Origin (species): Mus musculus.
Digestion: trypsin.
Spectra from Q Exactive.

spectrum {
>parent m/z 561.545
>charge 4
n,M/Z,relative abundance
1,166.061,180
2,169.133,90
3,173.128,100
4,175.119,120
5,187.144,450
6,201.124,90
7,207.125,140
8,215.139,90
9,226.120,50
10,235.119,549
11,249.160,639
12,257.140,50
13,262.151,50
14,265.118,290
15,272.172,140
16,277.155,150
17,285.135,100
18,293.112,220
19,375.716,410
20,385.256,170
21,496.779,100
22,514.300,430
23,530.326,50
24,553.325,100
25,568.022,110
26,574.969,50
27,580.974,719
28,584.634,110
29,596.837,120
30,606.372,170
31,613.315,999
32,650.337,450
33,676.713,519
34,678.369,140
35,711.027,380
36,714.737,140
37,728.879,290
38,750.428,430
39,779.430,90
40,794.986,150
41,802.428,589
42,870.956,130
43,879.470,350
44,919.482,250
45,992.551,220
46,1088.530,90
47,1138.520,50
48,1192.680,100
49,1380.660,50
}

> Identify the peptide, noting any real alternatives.
IYEPHFTYSLLEHVELPR
Certainty: 0.99

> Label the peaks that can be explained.
ion	m/z
y14^3+	580.974
a2	249.160
y13^2+	802.428
PH internal	235.119
y4	514.300
y6	750.428
y6^2+	375.716
y7	879.470
TY internal	265.118
y15^2+	919.482
YE internal	293.112
y8	992.551
y3	385.256
b2	277.155
PH-CO internal	207.125
y2	272.172
y11^2+	678.369
y14^2+	870.956
y1	175.119
y10^2+	596.837
SL-CO internal	173.128
HF internal	285.135
y8^2+	496.779
y9^2+	553.325
y10	1192.680
SL internal	201.124
HF-CO internal	257.140
b9	1138.520

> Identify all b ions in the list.
b2 and b9.